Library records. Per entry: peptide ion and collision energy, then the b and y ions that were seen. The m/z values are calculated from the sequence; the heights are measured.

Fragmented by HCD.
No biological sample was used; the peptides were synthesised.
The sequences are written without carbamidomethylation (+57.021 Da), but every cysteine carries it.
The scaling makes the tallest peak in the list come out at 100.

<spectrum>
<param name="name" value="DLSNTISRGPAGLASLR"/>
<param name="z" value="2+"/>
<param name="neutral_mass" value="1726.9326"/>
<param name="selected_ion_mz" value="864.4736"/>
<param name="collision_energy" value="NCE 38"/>
<data>
<ion m_z="175.119" intensity="72" ann="y1"/>
<ion m_z="229.118" intensity="33" ann="b2"/>
<ion m_z="288.203" intensity="11" ann="y2"/>
<ion m_z="316.150" intensity="11" ann="b3"/>
<ion m_z="375.235" intensity="8" ann="y3"/>
<ion m_z="430.193" intensity="2" ann="b4"/>
<ion m_z="446.272" intensity="12" ann="y4"/>
<ion m_z="499.299" intensity="2" ann="y10++"/>
<ion m_z="531.241" intensity="17" ann="b5"/>
<ion m_z="542.815" intensity="5" ann="y11++"/>
<ion m_z="559.356" intensity="4" ann="y5"/>
<ion m_z="585.299" intensity="2" ann="b12++"/>
<ion m_z="599.357" intensity="7" ann="y12++"/>
<ion m_z="616.378" intensity="10" ann="y6"/>
<ion m_z="644.325" intensity="1" ann="b6"/>
<ion m_z="649.881" intensity="7" ann="y13++"/>
<ion m_z="706.902" intensity="5" ann="y14++"/>
<ion m_z="750.418" intensity="8" ann="y15++"/>
<ion m_z="784.468" intensity="24" ann="y8"/>
<ion m_z="806.960" intensity="100" ann="y16++"/>
<ion m_z="841.489" intensity="75" ann="y9"/>
<ion m_z="887.458" intensity="13" ann="b8"/>
<ion m_z="944.480" intensity="7" ann="b9"/>
<ion m_z="1112.569" intensity="2" ann="b11"/>
<ion m_z="1169.591" intensity="9" ann="b12"/>
<ion m_z="1353.712" intensity="5" ann="b14"/>
<ion m_z="1440.744" intensity="7" ann="b15"/>
<ion m_z="1553.828" intensity="2" ann="b16"/>
</data>
</spectrum>

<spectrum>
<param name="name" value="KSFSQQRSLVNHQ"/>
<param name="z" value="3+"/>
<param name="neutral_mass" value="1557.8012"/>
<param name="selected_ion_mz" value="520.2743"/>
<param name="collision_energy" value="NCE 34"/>
<data>
<ion m_z="147.076" intensity="97" ann="y1"/>
<ion m_z="216.134" intensity="5" ann="b2"/>
<ion m_z="284.135" intensity="14" ann="y2"/>
<ion m_z="398.178" intensity="5" ann="y3"/>
<ion m_z="497.247" intensity="5" ann="y4"/>
<ion m_z="581.322" intensity="9" ann="b10++"/>
<ion m_z="598.810" intensity="17" ann="y10++"/>
<ion m_z="638.344" intensity="26" ann="b11++"/>
<ion m_z="672.344" intensity="41" ann="y11++"/>
<ion m_z="697.363" intensity="5" ann="y6"/>
<ion m_z="706.352" intensity="7" ann="b6"/>
<ion m_z="706.873" intensity="31" ann="b12++"/>
<ion m_z="715.860" intensity="100" ann="y12++"/>
</data>
</spectrum>

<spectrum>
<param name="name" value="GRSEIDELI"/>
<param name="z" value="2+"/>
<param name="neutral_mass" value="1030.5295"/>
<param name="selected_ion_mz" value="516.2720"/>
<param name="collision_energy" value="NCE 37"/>
<data>
<ion m_z="132.102" intensity="28" ann="y1"/>
<ion m_z="245.186" intensity="9" ann="y2"/>
<ion m_z="301.162" intensity="2" ann="b3"/>
<ion m_z="430.204" intensity="15" ann="b4"/>
<ion m_z="543.289" intensity="9" ann="b5"/>
<ion m_z="658.315" intensity="87" ann="b6"/>
<ion m_z="787.358" intensity="100" ann="b7"/>
<ion m_z="900.442" intensity="11" ann="b8"/>
</data>
</spectrum>

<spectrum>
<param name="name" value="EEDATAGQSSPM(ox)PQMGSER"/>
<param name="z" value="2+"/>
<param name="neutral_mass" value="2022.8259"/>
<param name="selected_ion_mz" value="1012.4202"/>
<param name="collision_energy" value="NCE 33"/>
<data>
<ion m_z="175.119" intensity="13" ann="y1"/>
<ion m_z="259.092" intensity="9" ann="b2"/>
<ion m_z="304.162" intensity="3" ann="y2"/>
<ion m_z="374.119" intensity="18" ann="b3"/>
<ion m_z="391.194" intensity="8" ann="y3"/>
<ion m_z="445.157" intensity="11" ann="b4"/>
<ion m_z="448.215" intensity="38" ann="y4"/>
<ion m_z="524.731" intensity="5" ann="y9++"/>
<ion m_z="546.204" intensity="15" ann="b5"/>
<ion m_z="579.255" intensity="13" ann="y5"/>
<ion m_z="617.241" intensity="13" ann="b6"/>
<ion m_z="674.263" intensity="3" ann="b7"/>
<ion m_z="802.321" intensity="8" ann="b8"/>
<ion m_z="804.367" intensity="57" ann="y7"/>
<ion m_z="889.353" intensity="2" ann="b9"/>
<ion m_z="951.402" intensity="7" ann="y8"/>
<ion m_z="976.385" intensity="2" ann="b10"/>
<ion m_z="1048.455" intensity="100" ann="y9"/>
<ion m_z="1135.487" intensity="41" ann="y10"/>
<ion m_z="1222.519" intensity="51" ann="y11"/>
<ion m_z="1350.578" intensity="9" ann="y12"/>
<ion m_z="1407.599" intensity="29" ann="y13"/>
<ion m_z="1478.636" intensity="17" ann="y14"/>
</data>
</spectrum>